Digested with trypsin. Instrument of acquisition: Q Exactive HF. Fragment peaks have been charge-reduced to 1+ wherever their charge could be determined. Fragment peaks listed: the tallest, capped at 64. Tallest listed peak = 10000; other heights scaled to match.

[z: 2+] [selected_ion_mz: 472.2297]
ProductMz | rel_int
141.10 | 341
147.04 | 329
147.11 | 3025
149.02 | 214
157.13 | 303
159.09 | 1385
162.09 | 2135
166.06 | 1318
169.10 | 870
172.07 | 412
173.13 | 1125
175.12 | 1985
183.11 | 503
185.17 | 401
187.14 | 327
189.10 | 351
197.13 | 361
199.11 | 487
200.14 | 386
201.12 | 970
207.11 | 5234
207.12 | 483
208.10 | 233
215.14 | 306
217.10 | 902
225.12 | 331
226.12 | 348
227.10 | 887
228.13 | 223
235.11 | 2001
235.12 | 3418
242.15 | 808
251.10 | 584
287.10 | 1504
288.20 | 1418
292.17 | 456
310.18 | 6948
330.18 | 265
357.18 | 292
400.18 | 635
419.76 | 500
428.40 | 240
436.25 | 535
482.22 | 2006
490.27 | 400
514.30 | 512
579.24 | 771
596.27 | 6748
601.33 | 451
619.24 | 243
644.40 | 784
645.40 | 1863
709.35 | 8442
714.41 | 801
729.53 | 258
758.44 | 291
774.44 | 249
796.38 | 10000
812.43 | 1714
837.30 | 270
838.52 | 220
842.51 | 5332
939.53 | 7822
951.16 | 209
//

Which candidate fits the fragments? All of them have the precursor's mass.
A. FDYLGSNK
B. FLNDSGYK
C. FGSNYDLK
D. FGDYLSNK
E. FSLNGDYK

E, FSLNGDYK.

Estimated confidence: 99%
What each peak is: {"y_1": 147.11, "int. NG": 172.07, "int. SL-CO": 173.13, "int. SL-H2O": 183.11, "int. LN-CO": 200.14, "int. SL": 201.12, "a_2": 207.11, "b_2-H2O": 217.10, "int. LN": 228.13, "b_2": 235.11, "int. NGD": 287.10, "y_2-H2O": 292.17, "y_2": 310.18, "b_3-H2O": 330.18, "int. LNGD": 400.18, "y_4": 482.22, "y_5-NH3": 579.24, "y_5": 596.27, "y_6": 709.35, "y_7": 796.38}